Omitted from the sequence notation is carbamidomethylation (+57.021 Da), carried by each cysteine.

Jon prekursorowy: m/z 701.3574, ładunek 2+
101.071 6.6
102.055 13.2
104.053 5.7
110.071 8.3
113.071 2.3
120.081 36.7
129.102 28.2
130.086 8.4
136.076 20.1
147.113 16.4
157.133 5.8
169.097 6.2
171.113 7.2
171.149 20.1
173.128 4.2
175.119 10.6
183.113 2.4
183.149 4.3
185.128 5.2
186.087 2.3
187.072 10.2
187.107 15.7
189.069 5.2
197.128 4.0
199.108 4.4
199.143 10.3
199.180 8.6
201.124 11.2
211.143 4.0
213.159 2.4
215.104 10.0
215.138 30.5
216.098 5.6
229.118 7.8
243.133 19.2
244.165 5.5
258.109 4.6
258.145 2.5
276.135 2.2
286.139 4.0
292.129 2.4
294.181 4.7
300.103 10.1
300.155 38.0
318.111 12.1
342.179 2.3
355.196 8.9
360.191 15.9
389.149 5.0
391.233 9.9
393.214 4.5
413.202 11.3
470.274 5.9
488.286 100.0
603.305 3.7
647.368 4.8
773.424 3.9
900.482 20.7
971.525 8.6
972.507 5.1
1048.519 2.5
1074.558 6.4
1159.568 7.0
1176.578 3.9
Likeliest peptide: IEGMAPTVDPPFK [99%]
Elemental formula: C64H100N14O19S; Share of listed intensity explained: 69%; Protein: Heat shock protein 70 (PANT1444_LOCUS20574, A0A7S0NFU7); Protein positions: 772-784; Protein's organism: Phaeocystis antarctica; Measured neutral mass: 1400.700 Da; Residues the ladder does not order: I1-E2, P6-D9
Marked peaks: y4 (488.286), b3 (300.155), imm. F (120.081), a2 (215.138), y1-18 (129.102), y8 (900.482), b2 (243.133), y1 (147.113), internal VD-28 (187.107), imm. E (102.055), internal EGM (318.111), internal PTVD (413.202), internal TV (201.124), internal EG (187.072), internal EGM-18 (300.103), internal VD (215.104), y3 (391.233), y9 (971.525), y1-17 (130.086), internal PT-28 (171.113), internal AP (169.097), y4-18 (470.274), imm. M (104.053), internal GM (189.069), internal EGMA (389.149), y2 (294.181), y7-18^2 (393.214), internal PT (199.108), internal TV-28 (173.128), internal TV-18 (183.113), internal PPF (342.179)

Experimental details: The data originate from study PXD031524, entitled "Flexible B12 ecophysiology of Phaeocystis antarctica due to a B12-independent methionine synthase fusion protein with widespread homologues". This sample is of Phaeocystis antarctica origin. The proteins underwent trypsin digestion. The measurements were made on Q Exactive.